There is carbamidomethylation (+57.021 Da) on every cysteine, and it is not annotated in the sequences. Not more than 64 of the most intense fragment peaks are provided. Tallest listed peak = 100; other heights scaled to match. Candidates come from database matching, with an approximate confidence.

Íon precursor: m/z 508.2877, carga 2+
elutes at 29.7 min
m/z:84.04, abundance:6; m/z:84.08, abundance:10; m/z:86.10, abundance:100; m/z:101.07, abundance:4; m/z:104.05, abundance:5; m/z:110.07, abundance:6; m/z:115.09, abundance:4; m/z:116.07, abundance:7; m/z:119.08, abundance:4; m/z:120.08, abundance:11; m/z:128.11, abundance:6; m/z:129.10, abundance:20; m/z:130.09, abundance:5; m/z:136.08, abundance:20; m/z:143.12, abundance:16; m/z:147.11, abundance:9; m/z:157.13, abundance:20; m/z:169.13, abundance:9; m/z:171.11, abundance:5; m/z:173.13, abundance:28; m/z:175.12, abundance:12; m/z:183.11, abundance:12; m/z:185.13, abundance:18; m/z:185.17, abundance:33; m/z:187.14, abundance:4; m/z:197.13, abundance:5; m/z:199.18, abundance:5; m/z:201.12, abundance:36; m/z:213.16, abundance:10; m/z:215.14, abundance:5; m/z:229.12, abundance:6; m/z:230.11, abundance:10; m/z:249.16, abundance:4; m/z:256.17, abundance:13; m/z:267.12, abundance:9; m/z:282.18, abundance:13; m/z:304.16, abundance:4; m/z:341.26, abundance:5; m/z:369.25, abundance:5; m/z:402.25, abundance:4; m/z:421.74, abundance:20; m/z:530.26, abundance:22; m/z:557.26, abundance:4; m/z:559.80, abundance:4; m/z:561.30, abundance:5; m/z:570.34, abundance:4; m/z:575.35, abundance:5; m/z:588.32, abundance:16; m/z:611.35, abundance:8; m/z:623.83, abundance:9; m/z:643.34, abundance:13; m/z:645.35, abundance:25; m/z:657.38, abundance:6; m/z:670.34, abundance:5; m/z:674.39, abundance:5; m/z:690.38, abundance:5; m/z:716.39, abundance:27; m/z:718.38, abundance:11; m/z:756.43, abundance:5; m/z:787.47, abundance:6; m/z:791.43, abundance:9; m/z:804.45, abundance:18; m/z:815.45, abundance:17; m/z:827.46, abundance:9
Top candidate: VTVAGWVQR
Chance of being right: 99%
Also possible: -
Modified residues: none
Elemental formula: C46H74N14O12
Mass error: -0.2 ppm
Intensity explained: 24%
Bond coverage: 5 of 8
Precursor neutral mass: 1014.561 Da
Order not shown by the fragments: V1-T2, G5-W6, V7-Q8
Assignments: 84.04 [Q-NH3 immonium], 101.07 [Q immonium], 173.13 [a2], 175.12 [y1], 183.11 [b2-H2O], 201.12 [b2], 282.18 [b3-H2O], 402.25 [y3], 645.35 [y5], 716.39 [y6], 815.45 [y7]

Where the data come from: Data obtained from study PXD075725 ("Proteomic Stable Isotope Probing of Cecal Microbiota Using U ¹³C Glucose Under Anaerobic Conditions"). Sample conditions: organism: mouse cecal microbiota; treatment: 100% U-13C glucose labelling; medium: deoxygenated M9 medium with 0.3 g/L sodium thioglycolate; setting: anaerobic incubation. The peptides come from proteins digested with trypsin. How were the spectra acquired? On Orbitrap Fusion Lumos, using HCD.